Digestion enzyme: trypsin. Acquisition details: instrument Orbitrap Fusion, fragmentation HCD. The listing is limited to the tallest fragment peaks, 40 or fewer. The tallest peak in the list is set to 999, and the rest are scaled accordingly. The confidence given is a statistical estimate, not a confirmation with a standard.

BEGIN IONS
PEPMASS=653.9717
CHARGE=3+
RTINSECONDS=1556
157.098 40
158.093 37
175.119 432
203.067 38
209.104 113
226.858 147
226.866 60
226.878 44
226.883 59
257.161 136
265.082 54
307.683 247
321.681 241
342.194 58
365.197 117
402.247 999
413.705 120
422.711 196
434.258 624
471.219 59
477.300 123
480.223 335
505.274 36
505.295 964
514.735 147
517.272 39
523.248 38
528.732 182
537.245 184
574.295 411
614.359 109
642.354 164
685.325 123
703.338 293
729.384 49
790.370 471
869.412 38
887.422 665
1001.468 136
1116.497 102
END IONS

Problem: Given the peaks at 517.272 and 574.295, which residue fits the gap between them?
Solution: The gap equals 57.023 and corresponds to glycine (G), which has a residue mass of 57.021.

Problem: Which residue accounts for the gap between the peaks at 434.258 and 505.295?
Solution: The residue mass of alanine (A) is 71.037, which matches the gap of 71.037.

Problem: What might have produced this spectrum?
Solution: {"(+304.21)-EAHSDDNPSEGDGAVR": "99%"}

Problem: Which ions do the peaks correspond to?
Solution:
  175.119 y1
  402.247 y4
  517.272 y5
  574.295 y6
  703.338 y7
  790.370 y8
  887.422 y9
  1001.468 y10
  1116.497 y11
  434.258 b1
  505.295 b2
  642.354 b3
  321.681 b3^2
  729.384 b4
  365.197 b4^2
  422.711 b5^2
  480.223 b6^2
  537.245 b7^2
  158.093 y1-NH3
  257.161 y2-NH3
  685.325 y7-H2O
  869.412 y9-H2O
  413.705 b5-H2O^2
  471.219 b6-H2O^2
  528.732 b7-NH3^2
  477.300 a2
  614.359 a3
  203.067 int. SD
  209.104 int. AH

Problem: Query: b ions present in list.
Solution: b1, b2, b3, b4, b5, b6 and b7.

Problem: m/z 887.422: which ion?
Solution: It is y9 at m/z 887.422: the last 9 residues (PSEGDGAVR), charge 1+.